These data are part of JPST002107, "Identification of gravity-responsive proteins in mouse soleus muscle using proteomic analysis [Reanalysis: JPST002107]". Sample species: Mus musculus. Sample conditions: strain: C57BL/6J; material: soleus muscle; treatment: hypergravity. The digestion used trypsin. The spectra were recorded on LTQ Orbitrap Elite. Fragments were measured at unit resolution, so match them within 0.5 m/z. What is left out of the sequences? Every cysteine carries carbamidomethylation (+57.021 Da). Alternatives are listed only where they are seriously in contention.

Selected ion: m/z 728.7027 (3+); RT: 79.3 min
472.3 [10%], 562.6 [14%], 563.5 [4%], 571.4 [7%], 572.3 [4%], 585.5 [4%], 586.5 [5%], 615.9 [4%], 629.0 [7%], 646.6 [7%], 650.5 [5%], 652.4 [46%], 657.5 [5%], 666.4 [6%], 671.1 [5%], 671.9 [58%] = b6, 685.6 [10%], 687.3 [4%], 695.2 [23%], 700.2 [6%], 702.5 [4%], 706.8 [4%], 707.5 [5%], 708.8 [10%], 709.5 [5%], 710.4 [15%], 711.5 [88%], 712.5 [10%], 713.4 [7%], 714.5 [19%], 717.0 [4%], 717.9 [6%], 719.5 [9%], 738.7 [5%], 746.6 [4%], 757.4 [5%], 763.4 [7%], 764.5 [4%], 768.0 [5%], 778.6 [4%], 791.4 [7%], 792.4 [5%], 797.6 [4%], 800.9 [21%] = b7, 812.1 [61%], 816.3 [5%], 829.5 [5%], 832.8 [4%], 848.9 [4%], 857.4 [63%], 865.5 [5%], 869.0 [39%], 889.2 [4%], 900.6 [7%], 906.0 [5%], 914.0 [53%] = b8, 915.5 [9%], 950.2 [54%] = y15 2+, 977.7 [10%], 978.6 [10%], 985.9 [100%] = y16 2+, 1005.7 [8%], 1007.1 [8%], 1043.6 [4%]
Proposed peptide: LTAKKQ(+0.98)ELEEICHDLEAR
ID confidence: fair
Precursor neutral mass: 2183.086 Da